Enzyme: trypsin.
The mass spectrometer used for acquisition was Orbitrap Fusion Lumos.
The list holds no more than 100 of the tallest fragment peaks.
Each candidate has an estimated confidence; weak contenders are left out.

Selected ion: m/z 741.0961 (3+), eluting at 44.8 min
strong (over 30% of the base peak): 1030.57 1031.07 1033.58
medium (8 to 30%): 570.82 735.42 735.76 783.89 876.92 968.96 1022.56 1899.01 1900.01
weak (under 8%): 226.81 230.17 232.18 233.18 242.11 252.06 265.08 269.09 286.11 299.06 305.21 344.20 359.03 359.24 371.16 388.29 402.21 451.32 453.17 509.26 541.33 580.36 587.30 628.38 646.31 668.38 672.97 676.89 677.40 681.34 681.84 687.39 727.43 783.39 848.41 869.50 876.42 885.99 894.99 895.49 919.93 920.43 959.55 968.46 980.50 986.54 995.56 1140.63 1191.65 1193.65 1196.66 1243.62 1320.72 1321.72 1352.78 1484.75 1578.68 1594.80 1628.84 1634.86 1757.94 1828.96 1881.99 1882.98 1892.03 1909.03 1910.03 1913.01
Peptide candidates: {"[+304.2071]-K[+304.2071]SAADRDAAFEK[+304.2071]": "90%"}
Order not fixed by the main ion series: S2-D5, R6-D7
Labelled peaks: 451.32 y(1), 580.36 y(2), 727.43 y(3), 869.50 y(5), 1140.63 y(7), 570.82 y(7)^2+, 1484.75 y(11), 541.33 b(5)^2+, 1352.78 b(7), 676.89 b(7)^2+, 885.99 b(11)^2+, 668.38 b(7)-NH3^2+, 735.42 prec-NH3^3+, 305.21 whole tag, 677.40 b(7)^2+ isotope, 735.76 prec-NH3^3+ isotope